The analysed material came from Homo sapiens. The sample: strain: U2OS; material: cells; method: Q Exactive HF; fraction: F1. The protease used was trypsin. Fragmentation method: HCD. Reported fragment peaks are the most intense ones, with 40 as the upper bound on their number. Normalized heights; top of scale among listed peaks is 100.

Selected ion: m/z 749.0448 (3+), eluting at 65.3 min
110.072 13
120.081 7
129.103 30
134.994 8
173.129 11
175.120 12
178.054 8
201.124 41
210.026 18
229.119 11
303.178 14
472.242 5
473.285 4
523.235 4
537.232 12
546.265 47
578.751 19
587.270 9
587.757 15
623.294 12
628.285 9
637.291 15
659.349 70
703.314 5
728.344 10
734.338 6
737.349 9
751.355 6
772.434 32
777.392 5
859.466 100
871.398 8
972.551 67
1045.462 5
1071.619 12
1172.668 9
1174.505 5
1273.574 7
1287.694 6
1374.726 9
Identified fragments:
m/z 859.466: y7
m/z 659.349: y5
m/z 972.551: y8
m/z 546.265: y4
m/z 201.124: a2
m/z 772.434: y6
m/z 578.751: b10-H2O²⁺
m/z 587.757: b10²⁺
m/z 637.291: b11²⁺
m/z 303.178: y2
m/z 110.072: H immonium
m/z 175.120: y1
m/z 537.232: b9²⁺
m/z 1071.619: y9
m/z 229.119: b2
m/z 728.344: b13-H2O²⁺
m/z 628.285: b11-H2O²⁺
m/z 737.349: b13²⁺
m/z 587.270: b5
m/z 1172.668: y10
m/z 1374.726: y12
m/z 871.398: b7
m/z 120.081: F immonium
m/z 1273.574: b11
m/z 734.338: b6
m/z 1287.694: y11
m/z 1174.505: b10
m/z 472.242: b4
Sequences that fit:
- DLKDDFHSDTVLSILNEQR 99%
PTMs: none | Monoisotopic mass: 2244.1022 Da | Precursor mass error: +4.6 ppm | Share of listed intensity explained: 83% | Source protein: Zinc finger and BTB domain-containing protein 38 (ZBTB38, Q8NAP3) | Residues: 9-27 | Protein's organism: Homo sapiens | Stretches of unproven order: D1-L2, K3-D4, N16-E17